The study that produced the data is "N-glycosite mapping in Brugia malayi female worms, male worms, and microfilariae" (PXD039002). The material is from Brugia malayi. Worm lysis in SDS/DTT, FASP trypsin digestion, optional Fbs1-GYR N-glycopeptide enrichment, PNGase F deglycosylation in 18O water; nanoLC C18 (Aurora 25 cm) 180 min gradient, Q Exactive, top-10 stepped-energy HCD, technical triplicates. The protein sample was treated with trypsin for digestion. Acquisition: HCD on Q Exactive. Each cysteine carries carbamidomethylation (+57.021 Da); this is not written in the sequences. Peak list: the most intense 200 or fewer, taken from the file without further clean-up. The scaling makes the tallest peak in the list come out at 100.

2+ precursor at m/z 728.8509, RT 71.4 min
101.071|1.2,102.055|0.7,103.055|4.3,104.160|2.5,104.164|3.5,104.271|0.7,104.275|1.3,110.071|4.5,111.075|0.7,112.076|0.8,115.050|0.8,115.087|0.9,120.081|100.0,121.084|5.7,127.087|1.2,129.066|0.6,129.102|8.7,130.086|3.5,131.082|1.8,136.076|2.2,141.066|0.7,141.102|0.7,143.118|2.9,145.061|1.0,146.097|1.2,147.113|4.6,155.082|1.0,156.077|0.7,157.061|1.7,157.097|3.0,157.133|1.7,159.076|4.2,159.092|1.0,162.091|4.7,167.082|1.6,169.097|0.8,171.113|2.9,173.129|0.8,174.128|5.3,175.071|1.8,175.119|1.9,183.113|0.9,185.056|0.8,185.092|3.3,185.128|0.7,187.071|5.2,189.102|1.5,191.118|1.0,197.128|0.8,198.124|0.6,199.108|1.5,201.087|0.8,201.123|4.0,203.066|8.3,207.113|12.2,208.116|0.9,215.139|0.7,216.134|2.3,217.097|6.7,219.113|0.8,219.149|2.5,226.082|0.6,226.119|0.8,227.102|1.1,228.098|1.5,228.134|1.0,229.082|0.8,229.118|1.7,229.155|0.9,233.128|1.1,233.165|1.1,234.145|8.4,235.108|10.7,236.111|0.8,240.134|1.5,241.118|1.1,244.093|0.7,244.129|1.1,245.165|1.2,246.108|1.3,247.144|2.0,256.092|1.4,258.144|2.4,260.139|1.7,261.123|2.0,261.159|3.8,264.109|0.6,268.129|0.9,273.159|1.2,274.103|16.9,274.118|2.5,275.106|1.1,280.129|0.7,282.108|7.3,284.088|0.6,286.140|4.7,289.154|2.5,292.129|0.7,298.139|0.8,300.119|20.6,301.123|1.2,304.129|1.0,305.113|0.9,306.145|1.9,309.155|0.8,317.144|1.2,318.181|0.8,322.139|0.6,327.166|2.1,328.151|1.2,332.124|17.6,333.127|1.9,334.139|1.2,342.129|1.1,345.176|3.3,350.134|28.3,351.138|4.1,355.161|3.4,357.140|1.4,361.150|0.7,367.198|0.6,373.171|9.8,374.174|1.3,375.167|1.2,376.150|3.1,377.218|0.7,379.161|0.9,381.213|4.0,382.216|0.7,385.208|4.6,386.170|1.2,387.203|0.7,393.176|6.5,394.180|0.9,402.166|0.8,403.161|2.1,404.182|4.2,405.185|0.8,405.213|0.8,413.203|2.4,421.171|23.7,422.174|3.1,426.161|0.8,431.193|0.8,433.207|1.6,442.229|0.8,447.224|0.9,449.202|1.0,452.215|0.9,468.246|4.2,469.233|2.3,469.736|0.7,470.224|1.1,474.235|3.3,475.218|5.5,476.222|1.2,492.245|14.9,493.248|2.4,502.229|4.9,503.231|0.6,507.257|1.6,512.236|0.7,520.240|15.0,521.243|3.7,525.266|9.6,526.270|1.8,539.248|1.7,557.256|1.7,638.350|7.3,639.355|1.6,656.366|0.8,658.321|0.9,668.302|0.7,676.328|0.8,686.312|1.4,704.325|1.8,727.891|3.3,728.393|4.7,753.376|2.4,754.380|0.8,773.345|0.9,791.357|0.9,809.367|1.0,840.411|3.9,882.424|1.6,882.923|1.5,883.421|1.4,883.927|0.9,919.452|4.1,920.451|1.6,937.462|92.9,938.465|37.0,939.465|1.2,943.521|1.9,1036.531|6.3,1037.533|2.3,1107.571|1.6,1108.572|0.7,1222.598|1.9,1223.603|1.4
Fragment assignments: 120.081 is immonium F | 937.462 is y9 | 938.465 is y9 M+1 | 350.134 is b3 | 421.171 is b4 | 300.119 is PSD internal | 332.124 is b3-H2O | 274.103 is SDA internal | 520.240 is b5 | 492.245 is a5 | 207.113 is a2 | 235.108 is b2 | 373.171 is SDAV internal | 525.266 is y5 | 129.102 is y1-H2O | 234.145 is y2 | 203.066 is SD internal | 282.108 is PSD-H2O internal | 638.350 is y6 | 217.097 is b2-H2O | 393.176 is a4 | 1036.531 is y10 | 121.084 is immonium F M+1 | 187.071 is DA internal | 502.229 is b5-H2O | 286.140 is DAV internal | 147.113 is y1 | 159.076 is DA-CO internal | 468.246 is y4 | 351.138 is b3 M+1 | 919.452 is y9-H2O | 201.123 is DI-CO internal | 381.213 is y3 | 840.411 is y8 | 521.243 is b5 M+1 | 130.086 is y1-NH3 | 185.092 is PS internal | 422.174 is b4 M+1 | 157.097 is PS-CO internal | 143.118 is AV-CO internal | 171.113 is AV internal | 274.118 is GSF-H2O internal | 753.376 is y7 | 258.144 is IGS internal | 493.248 is a5 M+1 | 413.203 is PSDI internal | 1037.533 is y10 M+1 | 216.134 is y2-H2O | 469.233 is y9++ | 403.161 is b4-H2O | 1222.598 is y12 | 333.127 is b3-H2O M+1 | 175.071 is SD-CO internal | 526.270 is y5 M+1 | 704.325 is b7 | 557.256 is PSDIGS internal | 229.118 is DI internal | 1107.571 is y11 | 639.355 is y6 M+1 | 507.257 is y5-H2O | 920.451 is y9-H2O M+1 | 167.082 is PS-H2O internal | 240.134 is IGS-H2O internal | 1223.603 is y12 M+1 | 686.312 is b7-H2O | 256.092 is SDA-H2O internal | 374.174 is SDAV internal M+1 | 939.465 is y9 M+2 | 301.123 is PSD internal M+1 | 470.224 is PSDIG internal | 275.106 is SDA internal M+1 | 145.061 is GS internal | 394.180 is a4 M+1 | 379.161 is GSFS internal | 208.116 is a2 M+1 | 676.328 is a7 | 197.128 is VP internal | 185.056 is SD-H2O internal | 754.380 is y7 M+1 | 405.213 is IGSF internal | 236.111 is b2 M+1 | 1108.572 is y11 M+1 | 292.129 is GSF internal | 469.736 is y9++ M+1 | 382.216 is y3 M+1 | 503.231 is b5-H2O M+1 | 322.139 is a3
Putative peptide: FSDAVPSDIGSFSK
Confidence: firm
Cleavages seen: 12 of 13